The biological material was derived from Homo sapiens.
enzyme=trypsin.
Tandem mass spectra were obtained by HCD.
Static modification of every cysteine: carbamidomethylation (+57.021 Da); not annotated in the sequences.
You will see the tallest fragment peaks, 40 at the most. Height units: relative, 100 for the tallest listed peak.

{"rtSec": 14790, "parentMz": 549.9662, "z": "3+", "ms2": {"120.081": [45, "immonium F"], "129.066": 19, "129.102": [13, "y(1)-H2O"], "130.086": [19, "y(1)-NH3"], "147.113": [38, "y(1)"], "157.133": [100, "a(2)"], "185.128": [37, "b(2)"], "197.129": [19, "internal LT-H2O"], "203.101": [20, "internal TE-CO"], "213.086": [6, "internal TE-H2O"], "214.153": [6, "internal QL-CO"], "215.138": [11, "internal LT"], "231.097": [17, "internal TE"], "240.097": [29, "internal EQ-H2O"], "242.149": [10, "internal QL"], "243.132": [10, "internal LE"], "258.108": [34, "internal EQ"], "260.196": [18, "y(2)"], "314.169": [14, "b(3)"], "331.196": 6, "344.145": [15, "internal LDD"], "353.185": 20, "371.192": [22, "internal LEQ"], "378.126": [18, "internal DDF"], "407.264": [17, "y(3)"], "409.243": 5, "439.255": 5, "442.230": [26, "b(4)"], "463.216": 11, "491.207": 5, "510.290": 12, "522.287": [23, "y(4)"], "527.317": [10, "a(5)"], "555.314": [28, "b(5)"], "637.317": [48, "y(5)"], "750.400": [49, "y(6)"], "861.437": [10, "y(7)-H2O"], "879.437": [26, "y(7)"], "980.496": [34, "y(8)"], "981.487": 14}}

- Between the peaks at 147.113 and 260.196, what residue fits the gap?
  Here the gap is 113.083, a match for leucine or isoleucine (L/I) with its residue mass of 113.084.

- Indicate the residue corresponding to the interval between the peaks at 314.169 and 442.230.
  Peak-to-peak difference 128.061; matches glutamine (Q), residue mass 128.059.

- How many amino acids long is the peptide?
  Its length is 14 residues.

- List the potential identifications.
  ALEQLLTELDDFLK
Match probability: 99%
Alternatives: none found

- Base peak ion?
  The ion observed at m/z 157.133 is a(2). It represents the first 2 residues (AL), charge 1+, minus CO.

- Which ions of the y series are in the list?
  y1, y2, y3, y4, y5, y6, y7 and y8.